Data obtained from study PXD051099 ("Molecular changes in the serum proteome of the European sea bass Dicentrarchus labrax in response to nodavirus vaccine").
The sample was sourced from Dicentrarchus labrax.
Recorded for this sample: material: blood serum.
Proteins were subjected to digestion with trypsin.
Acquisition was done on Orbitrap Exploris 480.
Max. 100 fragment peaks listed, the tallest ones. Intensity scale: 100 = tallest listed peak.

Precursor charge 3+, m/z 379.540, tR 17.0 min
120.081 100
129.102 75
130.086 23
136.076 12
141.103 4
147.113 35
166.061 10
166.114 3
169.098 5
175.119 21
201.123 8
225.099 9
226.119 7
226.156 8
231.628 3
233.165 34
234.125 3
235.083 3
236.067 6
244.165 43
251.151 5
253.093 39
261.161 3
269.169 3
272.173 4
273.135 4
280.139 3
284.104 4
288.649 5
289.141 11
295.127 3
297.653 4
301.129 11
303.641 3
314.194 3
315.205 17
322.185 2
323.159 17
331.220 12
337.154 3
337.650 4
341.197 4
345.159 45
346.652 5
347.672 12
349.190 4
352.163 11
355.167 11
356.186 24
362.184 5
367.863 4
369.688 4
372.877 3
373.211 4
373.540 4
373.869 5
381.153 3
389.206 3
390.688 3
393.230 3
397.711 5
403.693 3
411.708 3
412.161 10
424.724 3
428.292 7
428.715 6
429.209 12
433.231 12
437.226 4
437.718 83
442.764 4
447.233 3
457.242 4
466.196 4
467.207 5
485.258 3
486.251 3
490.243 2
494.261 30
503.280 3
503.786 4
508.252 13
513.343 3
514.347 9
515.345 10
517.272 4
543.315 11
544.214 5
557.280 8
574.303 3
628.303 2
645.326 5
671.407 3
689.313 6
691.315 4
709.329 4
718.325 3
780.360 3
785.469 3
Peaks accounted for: y1 +K = 147.113, y2 +P = 244.165, y3 +A = 315.205, y4 +I = 428.292, y5 +D = 543.315, y6 +K = 671.407, y7^2+ +N = 393.230, y8^2+ +V = 442.764, y9^3+ +H = 341.197, b2 +DH = 253.093, b3 +V = 352.163, b5^2+ +NK = 297.653, b6 +D = 709.329, b6^2+ = 355.167, b7^2+ +I = 411.708, b8^2+ +A = 447.233, y1-H2O = 129.102, y1-NH3 = 130.086, y2-H2O = 226.156, b2-H2O = 235.083, b5-H2O^2+ = 288.649, b5-NH3^2+ = 289.141, b6-H2O = 691.315, b6-NH3^2+ = 346.652, a2 = 225.099, prec-H2O^3+ = 373.540, prec-NH3^3+ = 373.869, internal VNKD = 457.242
Proposed peptide: DHVNKDIAPK [0.99]
Chemical formula: C49H81N15O16; Calculated monoisotopic mass: 1135.5986 Da; Explained intensity: 35%; Cleavages seen: 9 of 9; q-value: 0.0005; Residues the ladder does not order: none